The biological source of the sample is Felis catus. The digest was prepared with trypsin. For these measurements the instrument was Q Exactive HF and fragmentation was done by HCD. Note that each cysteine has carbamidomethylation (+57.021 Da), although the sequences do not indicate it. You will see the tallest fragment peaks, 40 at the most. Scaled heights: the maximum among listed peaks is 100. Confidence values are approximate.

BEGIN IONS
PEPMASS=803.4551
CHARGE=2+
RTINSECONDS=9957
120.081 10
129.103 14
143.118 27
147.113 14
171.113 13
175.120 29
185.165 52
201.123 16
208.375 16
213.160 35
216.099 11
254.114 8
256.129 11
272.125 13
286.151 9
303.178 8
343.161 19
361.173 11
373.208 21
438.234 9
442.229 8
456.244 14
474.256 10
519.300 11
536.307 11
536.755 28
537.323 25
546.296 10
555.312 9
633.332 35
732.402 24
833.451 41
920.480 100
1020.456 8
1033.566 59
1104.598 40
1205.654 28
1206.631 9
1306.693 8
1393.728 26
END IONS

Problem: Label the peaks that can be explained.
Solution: y1 = 175.120, y2 = 303.178, y5 = 546.296, y6 = 633.332, y7 = 732.402, y8 = 833.451, y9 = 920.480, y10 = 1033.566, y11 = 1104.598, y12 = 1205.654, y13 = 1306.693, y14 = 1393.728, b2 = 213.160, y2-NH3 = 286.151, b6-H2O = 555.312, a2 = 185.165, internal-LS = 201.123, internal-STTA = 361.173, internal-TALS = 373.208

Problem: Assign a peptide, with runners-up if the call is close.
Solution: VLSTTALSTVSSGVQR - 99%

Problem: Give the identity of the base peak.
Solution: m/z 920.480 corresponds to y9, i.e. the last 9 residues (STVSSGVQR), charge 1+.

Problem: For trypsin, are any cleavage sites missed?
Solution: Missed sites: 0.

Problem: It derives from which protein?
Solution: TOG domain-containing protein (CLASP2, A0ABI7WBB5), residues 696 to 711.